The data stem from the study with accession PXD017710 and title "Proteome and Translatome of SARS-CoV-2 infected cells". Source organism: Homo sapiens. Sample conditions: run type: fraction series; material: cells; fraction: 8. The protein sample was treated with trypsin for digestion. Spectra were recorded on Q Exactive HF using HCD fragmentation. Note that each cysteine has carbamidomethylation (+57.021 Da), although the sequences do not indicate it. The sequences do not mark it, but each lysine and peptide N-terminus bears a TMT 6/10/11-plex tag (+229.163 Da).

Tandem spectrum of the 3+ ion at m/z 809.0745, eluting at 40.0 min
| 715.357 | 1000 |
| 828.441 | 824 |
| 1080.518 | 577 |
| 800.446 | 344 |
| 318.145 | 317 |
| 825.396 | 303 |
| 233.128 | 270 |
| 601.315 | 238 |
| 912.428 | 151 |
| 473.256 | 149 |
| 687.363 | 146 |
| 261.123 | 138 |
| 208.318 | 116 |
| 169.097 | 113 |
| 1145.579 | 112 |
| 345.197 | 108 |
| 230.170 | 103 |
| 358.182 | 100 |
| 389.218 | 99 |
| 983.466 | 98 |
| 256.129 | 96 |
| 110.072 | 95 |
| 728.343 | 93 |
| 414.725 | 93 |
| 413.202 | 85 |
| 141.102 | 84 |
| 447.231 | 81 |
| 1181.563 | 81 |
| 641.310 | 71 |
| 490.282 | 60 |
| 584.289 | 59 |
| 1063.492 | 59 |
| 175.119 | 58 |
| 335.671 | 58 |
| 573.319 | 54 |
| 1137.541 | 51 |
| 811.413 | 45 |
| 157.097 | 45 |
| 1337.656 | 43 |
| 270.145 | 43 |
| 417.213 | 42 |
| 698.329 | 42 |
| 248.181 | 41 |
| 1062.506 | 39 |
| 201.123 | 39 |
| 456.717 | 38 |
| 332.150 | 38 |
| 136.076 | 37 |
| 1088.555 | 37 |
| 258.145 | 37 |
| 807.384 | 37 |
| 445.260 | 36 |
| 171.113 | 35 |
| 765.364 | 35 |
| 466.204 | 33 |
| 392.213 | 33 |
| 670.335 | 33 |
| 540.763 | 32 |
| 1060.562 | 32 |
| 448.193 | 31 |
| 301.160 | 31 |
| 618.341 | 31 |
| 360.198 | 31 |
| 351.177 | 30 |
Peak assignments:
175.119 y1
360.198 y3
447.231 y4
584.289 y5
641.310 y6
728.343 y7
825.396 y8
413.202 y8^2
912.428 y9
456.717 y9^2
983.466 y10
1080.518 y11
540.763 y11^2
1181.563 y12
1337.656 y14
345.197 b1
473.256 b2
601.315 b3
715.357 b4
828.441 b5
1088.555 b7
1145.579 b8
807.384 y8-H2O
1062.506 y11-H2O
1063.492 y11-NH3
698.329 b4-NH3
811.413 b5-NH3
445.260 a2
573.319 a3
687.363 a4
800.446 a5
1060.562 a7
141.102 int(PA-CO)
157.097 int(GV)
169.097 int(PA)
201.123 int(VT)
233.128 int(PY-CO)
256.129 int(PAS)
258.145 int(GVT)
261.123 int(PY)
270.145 int(TPA)
318.145 int(PYG)
417.213 int(PYGV)
466.204 int(PSGHS)
110.072 immonium H
136.076 immonium Y
230.170 tag ion
Peptide candidates:
  DQQNLPYGVTPASPSGHSQGR	very strong
Error: +1.3 ppm
Matched intensity: 88%
Cleavages seen: 18 of 20
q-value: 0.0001
Measured neutral mass: 2424.202 Da
Residues the ladder does not order: P6-Y7, Q19-G20